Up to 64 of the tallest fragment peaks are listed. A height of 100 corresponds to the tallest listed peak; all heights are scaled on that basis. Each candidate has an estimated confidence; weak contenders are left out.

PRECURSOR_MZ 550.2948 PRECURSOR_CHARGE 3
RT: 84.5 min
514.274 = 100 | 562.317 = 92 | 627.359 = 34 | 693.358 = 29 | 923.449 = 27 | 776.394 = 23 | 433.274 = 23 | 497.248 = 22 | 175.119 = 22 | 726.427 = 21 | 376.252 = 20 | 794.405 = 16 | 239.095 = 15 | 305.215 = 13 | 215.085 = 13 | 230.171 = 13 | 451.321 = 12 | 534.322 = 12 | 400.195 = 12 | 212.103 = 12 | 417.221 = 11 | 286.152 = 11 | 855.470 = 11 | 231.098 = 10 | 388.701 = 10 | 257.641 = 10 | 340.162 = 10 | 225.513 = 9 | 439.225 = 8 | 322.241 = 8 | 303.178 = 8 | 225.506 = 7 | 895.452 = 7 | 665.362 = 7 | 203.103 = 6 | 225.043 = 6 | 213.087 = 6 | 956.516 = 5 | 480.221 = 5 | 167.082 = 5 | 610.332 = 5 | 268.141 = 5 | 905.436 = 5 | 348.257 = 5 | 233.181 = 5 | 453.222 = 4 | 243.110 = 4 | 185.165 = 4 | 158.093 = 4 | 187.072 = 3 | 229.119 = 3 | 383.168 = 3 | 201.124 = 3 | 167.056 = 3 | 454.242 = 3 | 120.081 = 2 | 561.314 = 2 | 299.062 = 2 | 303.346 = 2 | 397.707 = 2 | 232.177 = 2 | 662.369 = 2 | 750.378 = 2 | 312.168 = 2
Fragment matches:
ion	m/z
y1+ +R	175.119
y2+ +Q	303.178
y3+ +N	417.221
y4+ +P	514.274
y4++	257.641
y5+ +L	627.359
y6+ +V	726.427
y7+ +E	855.470
y8+ +T	956.516
b1+ +(+304.21)-A	376.252
b2+ +G	433.274
b3+ +E	562.317
b4+ +M	693.358
b5+ +T	794.405
b6+ +E	923.449
y1-NH3+	158.093
y2-NH3+	286.152
y3-NH3+	400.195
y4-NH3+	497.248
y5-NH3+	610.332
b5-H2O+	776.394
b6-H2O+	905.436
a1+	348.257
a3+	534.322
a4+	665.362
a6+	895.452
internal GE	187.072
internal EV-CO	201.124
internal TE-CO	203.103
internal PN	212.103
internal TE-H2O	213.087
internal EV	229.119
internal TE	231.098
internal NQ	243.110
internal PNQ	340.162
cleaved tag	305.215
Peptide: (+304.21)-AGEMTEVLPNQR
Probability correct: 99%
Modifications: a TMTpro tag on the N-terminus
Formula: C63[13C]7H118N18[15N]2O23S
Monoisotopic mass: 1647.8575 Da
Precursor error: +3.1 ppm
Matched intensity: 79%
Bonds covered: 11 of 11
Neutral mass: 1647.863 Da

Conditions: The biological source of the sample is Rattus norvegicus. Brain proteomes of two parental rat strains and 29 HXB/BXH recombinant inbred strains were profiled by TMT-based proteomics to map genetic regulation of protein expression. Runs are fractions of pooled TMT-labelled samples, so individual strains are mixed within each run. Peptides were produced with trypsin as the protease. Peptides were fragmented with HCD and the spectra were recorded on Orbitrap Fusion.